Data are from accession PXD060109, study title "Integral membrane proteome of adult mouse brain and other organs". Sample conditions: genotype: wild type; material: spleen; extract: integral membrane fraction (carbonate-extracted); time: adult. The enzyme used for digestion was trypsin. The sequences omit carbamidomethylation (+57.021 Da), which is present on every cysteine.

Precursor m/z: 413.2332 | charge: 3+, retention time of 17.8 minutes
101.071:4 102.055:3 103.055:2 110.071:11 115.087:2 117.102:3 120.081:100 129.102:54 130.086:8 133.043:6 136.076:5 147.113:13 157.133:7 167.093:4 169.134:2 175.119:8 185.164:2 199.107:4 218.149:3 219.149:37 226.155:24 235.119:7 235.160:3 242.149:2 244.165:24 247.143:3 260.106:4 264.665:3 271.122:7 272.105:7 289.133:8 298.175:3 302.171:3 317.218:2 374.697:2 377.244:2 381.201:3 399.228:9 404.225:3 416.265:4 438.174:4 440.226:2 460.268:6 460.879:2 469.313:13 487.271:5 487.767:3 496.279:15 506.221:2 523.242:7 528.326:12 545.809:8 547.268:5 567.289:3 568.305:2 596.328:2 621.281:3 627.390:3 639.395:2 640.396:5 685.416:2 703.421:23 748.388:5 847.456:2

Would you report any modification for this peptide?
No, there is none to report.

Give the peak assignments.
147.113: y1; 244.165: y2; 469.313: y4; 235.160: y4^2+; 703.421: y6; 416.265: y7^2+; 496.279: y8^2+; 545.809: y9^2+; 247.143: b2; 129.102: y1-18; 130.086: y1-17; 226.155: y2-18; 487.767: y8-17^2+; 219.149: a2; 235.119: internal-PH; 260.106: internal-VC; 289.133: internal-CK; 460.268: internal-KPHP; 523.242: internal-CKPH; 110.071: imm(H); 120.081: imm(F); 133.043: imm(C(cam))

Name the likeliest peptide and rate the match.
FVCKPHPKPK
Posterior probability: 99%
Lower-ranked matches: none found

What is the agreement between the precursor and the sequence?
The error is -1.9 ppm, given a calculated m/z of 413.2340.